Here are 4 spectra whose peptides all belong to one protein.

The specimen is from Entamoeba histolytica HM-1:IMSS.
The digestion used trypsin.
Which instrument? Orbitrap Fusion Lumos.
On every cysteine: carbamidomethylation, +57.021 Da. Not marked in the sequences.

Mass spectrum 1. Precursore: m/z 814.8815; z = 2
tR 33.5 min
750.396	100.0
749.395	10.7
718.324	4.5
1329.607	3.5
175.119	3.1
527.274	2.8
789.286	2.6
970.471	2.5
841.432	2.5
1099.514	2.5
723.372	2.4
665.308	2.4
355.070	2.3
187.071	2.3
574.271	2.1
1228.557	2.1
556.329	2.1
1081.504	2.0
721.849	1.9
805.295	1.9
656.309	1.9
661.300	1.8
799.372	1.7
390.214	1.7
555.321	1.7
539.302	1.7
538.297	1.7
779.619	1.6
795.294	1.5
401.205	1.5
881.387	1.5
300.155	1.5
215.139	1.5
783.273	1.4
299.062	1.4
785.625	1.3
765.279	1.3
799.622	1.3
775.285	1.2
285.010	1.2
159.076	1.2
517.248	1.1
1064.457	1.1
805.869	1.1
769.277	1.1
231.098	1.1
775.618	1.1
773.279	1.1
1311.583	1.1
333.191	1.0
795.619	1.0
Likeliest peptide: GEITEEEGKEHGWK - 99%
Fragment ions: {"a_2": 159.076, "b_2": 187.071, "b_3": 300.155, "y_2": 333.191, "y_3": 390.214, "b_4": 401.205, "y_4": 527.274, "y_5": 656.309, "y_11++": 665.308, "y_12++": 721.849, "precursor-H2O++": 805.869, "y_7": 841.432, "y_8": 970.471, "y_9-H2O": 1081.504, "y_9": 1099.514, "y_10": 1228.557, "y_11-H2O": 1311.583, "y_11": 1329.607}

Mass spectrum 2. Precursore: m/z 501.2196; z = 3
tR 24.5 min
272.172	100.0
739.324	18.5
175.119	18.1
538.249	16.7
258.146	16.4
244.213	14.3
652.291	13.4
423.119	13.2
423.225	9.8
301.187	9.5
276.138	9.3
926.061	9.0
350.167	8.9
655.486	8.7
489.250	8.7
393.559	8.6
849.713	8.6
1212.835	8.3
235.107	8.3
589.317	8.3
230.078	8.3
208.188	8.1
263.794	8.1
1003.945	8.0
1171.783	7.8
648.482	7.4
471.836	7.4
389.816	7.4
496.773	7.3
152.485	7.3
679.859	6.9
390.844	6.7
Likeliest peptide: M(ox)KVNCNSNDFEK - 99%
Fragment ions: {"y_2-H2O": 258.146, "b_2": 276.138, "y_3": 423.225, "b_4": 489.250, "y_4": 538.249, "y_5": 652.291, "y_6": 739.324}

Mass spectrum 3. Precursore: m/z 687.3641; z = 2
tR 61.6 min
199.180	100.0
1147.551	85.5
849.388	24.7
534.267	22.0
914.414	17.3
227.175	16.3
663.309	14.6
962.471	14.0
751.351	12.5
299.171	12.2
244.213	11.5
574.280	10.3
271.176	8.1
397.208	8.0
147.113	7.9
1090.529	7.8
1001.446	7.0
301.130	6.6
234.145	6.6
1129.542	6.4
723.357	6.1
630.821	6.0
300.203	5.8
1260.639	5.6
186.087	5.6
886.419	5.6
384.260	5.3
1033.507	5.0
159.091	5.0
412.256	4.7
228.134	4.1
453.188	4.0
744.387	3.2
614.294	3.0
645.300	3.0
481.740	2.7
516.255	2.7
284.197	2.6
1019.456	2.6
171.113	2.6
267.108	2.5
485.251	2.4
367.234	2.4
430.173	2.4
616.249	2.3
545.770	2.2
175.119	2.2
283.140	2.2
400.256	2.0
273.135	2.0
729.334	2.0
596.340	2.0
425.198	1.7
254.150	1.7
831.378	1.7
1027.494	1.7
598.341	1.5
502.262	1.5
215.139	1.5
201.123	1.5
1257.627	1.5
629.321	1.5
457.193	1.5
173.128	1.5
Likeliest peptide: LIGGALWEHYSK - 99%
Fragment ions: {"y_1": 147.113, "immonium W": 159.091, "internal IG": 171.113, "internal GGA": 186.087, "a_2": 199.180, "b_2": 227.175, "internal IGG": 228.134, "y_2": 234.145, "internal EH": 267.108, "internal HY-CO": 273.135, "b_3": 284.197, "internal IGGA": 299.171, "internal HY": 301.130, "a_5": 384.260, "y_3": 397.208, "b_5": 412.256, "y_6++": 425.198, "internal EHY": 430.173, "internal WEH": 453.188, "y_7++": 481.740, "y_4-H2O": 516.255, "y_4": 534.267, "y_9++": 545.770, "y_10++": 574.280, "internal WEHY": 616.249, "y_11++": 630.821, "y_5-H2O": 645.300, "y_5": 663.309, "y_6-H2O": 831.378, "y_6": 849.388, "y_7": 962.471, "y_8": 1033.507, "y_9": 1090.529, "y_10-H2O": 1129.542, "y_10": 1147.551, "y_11": 1260.639}

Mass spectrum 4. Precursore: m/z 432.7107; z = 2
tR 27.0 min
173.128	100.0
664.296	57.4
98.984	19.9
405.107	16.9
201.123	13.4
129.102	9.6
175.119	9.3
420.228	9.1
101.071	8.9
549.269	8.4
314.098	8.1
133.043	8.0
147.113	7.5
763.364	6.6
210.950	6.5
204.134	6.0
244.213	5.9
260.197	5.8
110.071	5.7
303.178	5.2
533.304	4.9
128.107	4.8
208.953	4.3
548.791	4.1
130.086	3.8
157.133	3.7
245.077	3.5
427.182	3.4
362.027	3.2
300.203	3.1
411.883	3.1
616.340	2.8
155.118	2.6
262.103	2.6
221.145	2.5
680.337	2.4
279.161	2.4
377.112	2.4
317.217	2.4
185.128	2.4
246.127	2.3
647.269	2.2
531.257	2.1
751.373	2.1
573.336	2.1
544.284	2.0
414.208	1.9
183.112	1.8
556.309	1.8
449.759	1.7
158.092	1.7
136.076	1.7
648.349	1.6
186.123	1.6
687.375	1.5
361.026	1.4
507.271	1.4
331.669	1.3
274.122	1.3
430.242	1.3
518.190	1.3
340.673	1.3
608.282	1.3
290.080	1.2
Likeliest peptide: TVDECLK - 99%
Fragment ions: {"y_1-H2O": 129.102, "y_1-NH3": 130.086, "immonium C(cam)": 133.043, "y_1": 147.113, "a_2": 173.128, "b_2-H2O": 183.112, "b_2": 201.123, "internal DE": 245.077, "internal CL-CO": 246.127, "y_2": 260.197, "internal CL": 274.122, "internal EC": 290.080, "internal DEC": 405.107, "y_3": 420.228, "b_4-H2O": 427.182, "internal DECL": 518.190, "y_4-H2O": 531.257, "y_4": 549.269, "y_5-NH3": 647.269, "y_5": 664.296, "y_6": 763.364}

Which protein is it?
Nitrogen fixation protein NifU (EHI_049620, A0A8U0WQ51).

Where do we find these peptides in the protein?
LIGGALWEHYSK (6-17), GEITEEEGKEHGWK (30-43), TVDECLK (99-105), MKVNCNSNDFEK (228-239).

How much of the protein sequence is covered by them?
45/348 residues (13%).